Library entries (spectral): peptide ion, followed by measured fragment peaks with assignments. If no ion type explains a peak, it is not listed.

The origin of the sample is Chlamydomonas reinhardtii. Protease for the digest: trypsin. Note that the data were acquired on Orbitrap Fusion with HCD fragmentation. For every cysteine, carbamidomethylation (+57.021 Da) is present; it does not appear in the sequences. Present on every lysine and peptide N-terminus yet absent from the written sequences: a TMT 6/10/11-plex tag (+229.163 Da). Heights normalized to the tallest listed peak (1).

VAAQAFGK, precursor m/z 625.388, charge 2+
921.54=1.00 y7
230.17=0.70 intact tag
329.24=0.58 b1
651.40=0.43 y4
400.28=0.43 b2
599.37=0.43 b4
850.50=0.43 y6
580.37=0.41 y3
433.30=0.35 y2
471.31=0.35 b3
670.41=0.34 b5
779.46=0.33 y5
301.24=0.31 a1
616.88=0.20 precursor-17^2+
817.48=0.18 b6
376.28=0.12 y1
762.43=0.09 y5-17
616.38=0.08 precursor-18^2+
874.50=0.07 b7
571.38=0.06 a4
372.28=0.06 a2
443.32=0.05 a3
642.41=0.05 a5
271.14=0.03 int(AAQ)
342.18=0.02 int(AAQA)
Match confidence: 0.99